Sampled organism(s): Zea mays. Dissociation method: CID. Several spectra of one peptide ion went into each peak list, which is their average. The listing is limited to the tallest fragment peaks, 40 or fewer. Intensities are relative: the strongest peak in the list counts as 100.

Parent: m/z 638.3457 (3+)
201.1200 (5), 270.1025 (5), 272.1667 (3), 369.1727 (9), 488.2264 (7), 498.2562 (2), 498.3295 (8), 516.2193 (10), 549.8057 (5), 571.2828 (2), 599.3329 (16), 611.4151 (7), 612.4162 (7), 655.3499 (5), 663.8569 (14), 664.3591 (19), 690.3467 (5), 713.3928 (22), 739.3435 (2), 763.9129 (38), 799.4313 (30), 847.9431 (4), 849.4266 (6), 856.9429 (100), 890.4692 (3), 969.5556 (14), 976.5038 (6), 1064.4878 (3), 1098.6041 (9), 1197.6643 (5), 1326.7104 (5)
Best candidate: SIDATVEVEDDKIIIPR
Posterior probability: 99%
Mods: none | Elemental formula: C83H141N21O30 | Monoisotopic mass: 1912.0153 Da | Backbone bonds with an ion: 11 of 16 | Order not fixed by the main ion series: S1-I2, D10-K12, P16-R17
Labelled peaks: y2 at 272.17, y4 at 498.33, y5 at 611.42, y8 at 969.56, y9 at 1098.60, y9++ at 549.81, y10 at 1197.66, y10++ at 599.33, y11 at 1326.71, y11++ at 663.86, y12++ at 713.39, y13++ at 763.91, y14++ at 799.43, y15++ at 856.94, b2 at 201.12, b5 at 488.23, y11-NH3++ at 655.35, y15-H2O++ at 847.94, b4-H2O at 369.17, y11++ iso1 at 664.36